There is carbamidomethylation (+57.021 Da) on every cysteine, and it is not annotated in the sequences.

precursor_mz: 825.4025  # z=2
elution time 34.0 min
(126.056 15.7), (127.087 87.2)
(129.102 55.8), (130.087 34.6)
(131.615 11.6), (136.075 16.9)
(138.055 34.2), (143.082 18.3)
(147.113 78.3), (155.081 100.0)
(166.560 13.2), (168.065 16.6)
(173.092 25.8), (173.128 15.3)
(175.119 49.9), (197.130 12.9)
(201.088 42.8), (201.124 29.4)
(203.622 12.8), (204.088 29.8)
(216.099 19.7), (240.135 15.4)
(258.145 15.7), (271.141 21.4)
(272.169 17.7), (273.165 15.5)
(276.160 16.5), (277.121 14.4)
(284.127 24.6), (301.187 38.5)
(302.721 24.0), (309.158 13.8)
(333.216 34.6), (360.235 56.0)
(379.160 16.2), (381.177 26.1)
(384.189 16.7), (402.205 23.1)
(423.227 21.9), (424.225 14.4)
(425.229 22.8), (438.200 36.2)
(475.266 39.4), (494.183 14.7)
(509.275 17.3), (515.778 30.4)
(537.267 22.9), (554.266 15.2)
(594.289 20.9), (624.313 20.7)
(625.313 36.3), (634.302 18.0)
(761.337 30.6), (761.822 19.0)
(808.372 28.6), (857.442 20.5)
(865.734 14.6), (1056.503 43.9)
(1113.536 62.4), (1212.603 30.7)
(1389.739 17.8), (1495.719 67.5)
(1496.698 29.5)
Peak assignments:
  147.113 y1
  360.235 y3
  475.266 y4
  1056.503 y11
  1113.536 y12
  1212.603 y13
  1495.719 y16
  155.081 b2
  309.158 b4
  438.200 b5
  537.267 b6
  594.289 b7
  129.102 y1-H2O
  130.087 y1-NH3
  127.087 a2
  509.275 a6
  284.127 internal PGE
  381.177 internal PPGE
Suggested sequence: GPPGEVGPAGPSGDN[+0.9840]GRK [high]
Precursor error: +6.0 ppm | Backbone bonds with an ion: 8 of 17 | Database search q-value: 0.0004 | From protein: Nematode cuticle collagen N-terminal domain-containing protein (col-140, Q19813) | Species: Caenorhabditis elegans | Observed mass: 1648.790 Da | Order not fixed by the main ion series: G1-P2, P3-G4, P8-D14, G16-R17

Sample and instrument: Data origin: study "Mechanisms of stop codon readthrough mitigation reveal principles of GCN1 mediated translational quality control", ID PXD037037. Organisms in this study: Caenorhabditis elegans and Homo sapiens. Digestion enzyme: trypsin. These are HCD spectra acquired on Q Exactive HF.